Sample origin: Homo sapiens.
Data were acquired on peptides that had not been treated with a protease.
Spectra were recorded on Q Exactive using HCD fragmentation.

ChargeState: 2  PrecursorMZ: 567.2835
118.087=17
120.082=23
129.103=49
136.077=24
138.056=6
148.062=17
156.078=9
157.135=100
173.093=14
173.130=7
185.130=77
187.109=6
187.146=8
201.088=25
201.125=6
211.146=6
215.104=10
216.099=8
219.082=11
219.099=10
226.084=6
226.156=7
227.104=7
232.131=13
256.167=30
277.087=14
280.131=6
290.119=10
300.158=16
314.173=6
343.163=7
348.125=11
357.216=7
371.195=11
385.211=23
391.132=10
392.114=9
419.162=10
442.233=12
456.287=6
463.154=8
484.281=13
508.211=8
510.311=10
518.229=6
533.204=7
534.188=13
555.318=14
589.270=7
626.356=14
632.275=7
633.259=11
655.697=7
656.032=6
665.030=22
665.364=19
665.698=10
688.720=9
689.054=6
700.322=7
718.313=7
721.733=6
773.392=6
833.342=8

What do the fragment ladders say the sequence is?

Precursor at m/z 567.2835 and 2+, hence neutral mass 1132.552 Da.

y ladder, starting at 19.018 for water plus a proton, read from the C-terminus:
y1 118.087: +99.069 = V
y2 232.131: +114.044 = N
y4 508.211: +276.080 = a gap that fits E + M(+15.99) (order open)
Mass difference, last y ion to MH+: 625.35 = a gap, left open

b ions in order from the N-terminus, measured from a proton (1.007):
b2 185.130: +184.123 = a gap that fits A + L/I (order open)
b3 256.167: +71.037 = A
b4 385.211: +129.044 = E
b5 484.281: +99.070 = V
b6 555.318: +71.037 = A
b7 626.356: +71.038 = A
b8 773.392: +147.036 = M(+15.99)
MH+ less water exceeds the last b ion by 342.16, corresponding to a gap, left open

From b 773.392, y 232.131 and the neutral mass: 129.04 = E

What the steps support is [184.123 Da]AEVAAM(ox)ENV; they leave the rest open.

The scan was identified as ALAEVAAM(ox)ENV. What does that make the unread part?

AL accounts for the 184.123 gap (calc. 184.121).
The whole peptide comes to 1132.543 Da, against 1132.552 measured.

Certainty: near certain, 99%
Identified fragments: y1 118.087 | a2 157.135 | b2 185.130 | y2-NH3 215.104 | y2 232.131 | b3 256.167 | internal AAM(ox) 290.119 | internal AEV 300.158 | internal LAE 314.173 | y3-H2O 343.163 | internal AM(ox)E 348.125 | a4 357.216 | internal AEVA 371.195 | b4 385.211 | internal M(ox)EN 391.132 | internal AAM(ox)E 419.162 | a5 456.287 | b5 484.281 | y4 508.211 | b6 555.318 | b7 626.356 | y6-H2O 632.275 | y6-NH3 633.259 | b8 773.392